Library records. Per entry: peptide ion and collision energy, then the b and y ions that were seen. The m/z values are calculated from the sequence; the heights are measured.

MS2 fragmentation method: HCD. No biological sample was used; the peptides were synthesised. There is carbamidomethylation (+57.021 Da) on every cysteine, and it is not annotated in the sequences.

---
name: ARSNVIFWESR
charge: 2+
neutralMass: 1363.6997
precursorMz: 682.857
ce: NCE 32
mz_values: [175.119, 228.146, 262.151, 577.273, 641.373, 724.341, 788.441, 837.425, 974.521, 1103.563, 1137.569]
intensity_values: [33, 11, 100, 11, 22, 33, 33, 33, 11, 56, 33]
ion: ["y1+", "b2+", "y2+", "y4+", "b6+", "y5+", "b7+", "y6+", "b8+", "b9+", "y9+"]

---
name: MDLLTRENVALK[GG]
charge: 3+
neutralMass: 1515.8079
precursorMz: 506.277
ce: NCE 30
mz_values: [247.075, 261.156, 360.159, 374.240, 445.277, 472.270, 473.243, 487.242, 522.793, 536.776, 544.345, 572.295, 635.878, 658.388, 693.391, 730.392, 787.431, 859.434, 943.532, 973.477, 1044.580, 1072.546, 1143.583, 1157.664, 1256.667]
intensity_values: [65, 100, 27, 53, 19, 3, 4, 10, 16, 8, 3, 4, 10, 2, 10, 3, 1, 4, 3, 15, 7, 4, 10, 1, 1]
ion: ["b2+", "y1+", "b3+", "y2+", "y3+", "y7++", "b4+", "b8++", "y8++", "b9++", "y4+", "b10++", "y10++", "y5+", "y11++", "b6+", "y6+", "b7+", "y7+", "b8+", "y8+", "b9+", "b10+", "y9+", "b11+"]

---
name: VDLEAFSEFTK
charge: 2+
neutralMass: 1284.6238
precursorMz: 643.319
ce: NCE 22
mz_values: [147.113, 215.103, 248.160, 328.187, 395.229, 457.229, 524.271, 528.266, 536.271, 593.785, 611.304, 675.335, 758.372, 762.367, 829.409, 891.409, 958.452, 1038.478, 1071.536, 1139.526, 1186.563]
intensity_values: [7, 42, 7, 31, 7, 34, 9, 19, 52, 4, 34, 9, 64, 2, 100, 2, 61, 2, 44, 2, 22]
ion: ["y1+", "b2+", "y2+", "b3+", "y3+", "b4+", "y4+", "b5+", "y9++", "y10++", "y5+", "b6+", "y6+", "b7+", "y7+", "b8+", "y8+", "b9+", "y9+", "b10+", "y10+"]

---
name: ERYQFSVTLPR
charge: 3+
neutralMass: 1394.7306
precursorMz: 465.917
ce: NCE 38
mz_values: [175.119, 272.172, 286.151, 289.140, 385.256, 449.214, 486.303, 577.273, 585.372, 672.404, 724.341, 811.373, 819.472]
intensity_values: [54, 44, 14, 3, 23, 11, 100, 50, 36, 27, 13, 12, 3]
ion: ["y1+", "y2+", "b2+", "b4++", "y3+", "b3+", "y4+", "b4+", "y5+", "y6+", "b5+", "b6+", "y7+"]

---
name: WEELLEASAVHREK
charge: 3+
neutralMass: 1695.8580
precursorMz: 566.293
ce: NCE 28
mz_values: [147.113, 285.161, 316.129, 334.696, 413.730, 432.257, 445.172, 449.249, 513.770, 569.315, 570.312, 626.854, 668.384, 691.375, 739.421, 755.897, 826.453, 897.490, 1026.533]
intensity_values: [2, 2, 12, 2, 2, 2, 4, 12, 19, 17, 41, 31, 8, 100, 3, 72, 12, 13, 10]
ion: ["y1+", "y4++", "b2+", "y5++", "y7++", "y3+", "b3+", "y8++", "y9++", "y4+", "y10++", "y11++", "y5+", "y12++", "y6+", "y13++", "y7+", "y8+", "y9+"]

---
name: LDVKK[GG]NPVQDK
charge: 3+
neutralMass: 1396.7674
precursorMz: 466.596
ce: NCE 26
mz_values: [147.113, 229.118, 262.140, 293.663, 328.187, 349.713, 390.198, 406.735, 455.261, 471.754, 489.267, 504.795, 535.801, 585.336, 586.320, 626.338, 642.849, 698.420, 700.362, 812.462, 942.500]
intensity_values: [4, 23, 5, 25, 1, 2, 11, 10, 3, 2, 6, 2, 20, 78, 46, 3, 100, 2, 7, 7, 3]
ion: ["y1+", "b2+", "y2+", "y5++", "b3+", "b5++", "y3+", "b6++", "b7++", "y7++", "y4+", "b8++", "y8++", "y9++", "y5+", "b10++", "y10++", "b5+", "y6+", "b6+", "y7+"]